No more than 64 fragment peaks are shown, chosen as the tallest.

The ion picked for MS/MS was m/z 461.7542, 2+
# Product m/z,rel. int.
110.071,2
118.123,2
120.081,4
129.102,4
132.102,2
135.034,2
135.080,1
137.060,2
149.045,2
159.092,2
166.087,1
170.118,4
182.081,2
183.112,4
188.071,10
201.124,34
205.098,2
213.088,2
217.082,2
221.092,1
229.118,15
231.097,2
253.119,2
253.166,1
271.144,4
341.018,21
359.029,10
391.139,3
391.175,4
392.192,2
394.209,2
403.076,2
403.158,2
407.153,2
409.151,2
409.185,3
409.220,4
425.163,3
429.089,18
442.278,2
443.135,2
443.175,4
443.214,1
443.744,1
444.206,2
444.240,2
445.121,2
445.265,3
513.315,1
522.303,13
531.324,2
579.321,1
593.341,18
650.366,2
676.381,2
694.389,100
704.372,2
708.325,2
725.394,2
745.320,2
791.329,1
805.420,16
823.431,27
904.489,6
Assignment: VETALRAY (confidence 99%)
PTMs: none
Calculated monoisotopic mass: 921.4920 Da
Error: +2.0 ppm
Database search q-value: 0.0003
Organism: Homo sapiens
Precursor neutral mass: 921.494 Da
Peak labels: y6 at 694.389, a2 at 201.124, y7 at 823.431, y5 at 593.341, y7-H2O at 805.420, b2 at 229.118, y4 at 522.303, y3 at 409.220, int. ET-H2O at 213.088, y6-H2O at 676.381, int. TALR at 442.278, y1 at 182.081, y2 at 253.119, y3-NH3 at 392.192, int. ET at 231.097

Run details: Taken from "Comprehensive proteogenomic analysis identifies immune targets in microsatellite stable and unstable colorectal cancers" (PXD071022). Sample from Homo sapiens. Sample details: material: primary tumor tissue (large intestine); clinical group: colorectal adenocarcinoma; extract: HLA class I peptides (W6/32 immunoprecipitation). Protease digestion: not performed. The instrument in this experiment was Orbitrap Ascend.